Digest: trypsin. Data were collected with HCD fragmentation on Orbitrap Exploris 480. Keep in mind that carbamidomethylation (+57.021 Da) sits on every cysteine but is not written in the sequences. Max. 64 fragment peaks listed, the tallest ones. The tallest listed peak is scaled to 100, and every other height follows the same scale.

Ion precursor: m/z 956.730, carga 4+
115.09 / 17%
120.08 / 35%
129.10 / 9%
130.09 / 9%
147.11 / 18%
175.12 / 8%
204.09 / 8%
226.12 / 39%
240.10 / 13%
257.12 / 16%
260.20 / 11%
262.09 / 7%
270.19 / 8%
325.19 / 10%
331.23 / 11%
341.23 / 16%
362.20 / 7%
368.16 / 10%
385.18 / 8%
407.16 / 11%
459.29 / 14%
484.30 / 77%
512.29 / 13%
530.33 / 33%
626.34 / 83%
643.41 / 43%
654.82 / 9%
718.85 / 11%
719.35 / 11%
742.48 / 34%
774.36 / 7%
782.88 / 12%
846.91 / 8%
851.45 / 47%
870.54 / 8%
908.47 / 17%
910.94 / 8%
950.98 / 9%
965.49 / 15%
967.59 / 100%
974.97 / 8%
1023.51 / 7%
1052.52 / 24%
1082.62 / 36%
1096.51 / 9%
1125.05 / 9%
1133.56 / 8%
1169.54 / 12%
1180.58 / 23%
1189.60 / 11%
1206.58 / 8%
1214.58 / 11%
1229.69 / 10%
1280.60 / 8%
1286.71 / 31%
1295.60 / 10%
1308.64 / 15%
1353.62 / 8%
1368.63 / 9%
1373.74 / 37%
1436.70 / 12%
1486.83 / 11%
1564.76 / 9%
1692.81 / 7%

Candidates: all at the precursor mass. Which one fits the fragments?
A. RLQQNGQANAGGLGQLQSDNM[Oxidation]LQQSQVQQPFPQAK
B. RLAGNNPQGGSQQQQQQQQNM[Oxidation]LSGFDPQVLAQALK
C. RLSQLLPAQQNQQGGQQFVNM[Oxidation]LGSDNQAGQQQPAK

B, that is, RLAGNNPQGGSQQQQQQQQNM[Oxidation]LSGFDPQVLAQALK. b and y ions matched in the spectrum: 2 for A, 36 for B and 3 for C.

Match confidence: 0.99
Peaks accounted for:
120.08: Imm-F
129.10: y1-H2O
130.09: y1-NH3
147.11: y1
226.12: int PQ
257.12: int QQ
260.20: y2
262.09: int NM[Oxidation]
270.19: b2
325.19: int PQV
331.23: y3
341.23: b3
362.20: b7^2+
385.18: int QQQ
407.16: int SGFD
459.29: y4
484.30: y9^2+
512.29: b5
530.33: y5
626.34: b6
643.41: y6
654.82: b13^2+
718.85: b14^2+
719.35: b14^2+ isotope
742.48: y7
774.36: b15-NH3^2+
782.88: b15^2+
846.91: b16^2+
851.45: b8
870.54: y8
908.47: b9
910.94: b17^2+
965.49: b10
967.59: y9
974.97: b18^2+
1052.52: b11
1082.62: y10
1169.54: b21^2+
1180.58: b12
1229.69: y11
1286.71: y12
1308.64: b13
1373.74: y13
1436.70: b14
1486.83: y14
1564.76: b15
1692.81: b16